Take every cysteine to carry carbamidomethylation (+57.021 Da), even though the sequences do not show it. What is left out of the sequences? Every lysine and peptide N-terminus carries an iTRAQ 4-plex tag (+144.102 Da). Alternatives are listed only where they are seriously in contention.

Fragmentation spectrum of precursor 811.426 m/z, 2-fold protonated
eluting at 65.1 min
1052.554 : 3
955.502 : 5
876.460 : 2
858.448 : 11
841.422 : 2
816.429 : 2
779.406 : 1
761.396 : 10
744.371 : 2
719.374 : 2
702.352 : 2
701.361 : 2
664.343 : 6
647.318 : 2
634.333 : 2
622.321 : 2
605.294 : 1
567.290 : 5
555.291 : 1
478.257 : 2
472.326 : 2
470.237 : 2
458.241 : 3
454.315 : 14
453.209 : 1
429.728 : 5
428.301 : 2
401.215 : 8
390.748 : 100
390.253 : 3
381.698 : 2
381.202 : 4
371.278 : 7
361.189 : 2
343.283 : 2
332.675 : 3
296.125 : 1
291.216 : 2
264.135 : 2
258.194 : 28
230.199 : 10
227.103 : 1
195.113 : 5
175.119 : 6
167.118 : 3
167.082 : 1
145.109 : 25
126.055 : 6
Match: LITPPPPPPS[Phospho]PER, confident
Elemental formula: C69[13C]3H117N17[15N]O22P
Matched intensity: 54%
Observed mass: 1620.837 Da
Peak labels: 145.109 = cleaved tag; 167.118 = internal-PP-CO; 175.119 = y1+; 195.113 = internal-PP; 227.103 = internal-PE; 230.199 = a1+; 258.194 = b1+; 332.675 = y6-H3PO4++; 343.283 = a2+; 371.278 = b2+; 381.202 = y7-H3PO4++; 381.698 = y7-H3PO4++ isotope; 401.215 = y3+; 429.728 = y8-H3PO4++; 454.315 = b3-H2O+; 470.237 = y4-H3PO4+; 472.326 = b3+; 478.257 = y9-H3PO4++; 567.290 = y5-H3PO4+; 664.343 = y6-H3PO4+; 761.396 = y7-H3PO4+; 858.448 = y8-H3PO4+; 955.502 = y9-H3PO4+; 1052.554 = y10-H3PO4+

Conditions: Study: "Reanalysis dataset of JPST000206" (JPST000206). Sample: Homo sapiens. Recorded for this sample: strain: HCT116; material: cells; extract: IMAC phosphopeptide enrichment; itraq mix: metastatic clone (116, 117) and non-metastatic parent clone (114, 115). The enzyme used for digestion was trypsin. MS instrument: LTQ Orbitrap Velos.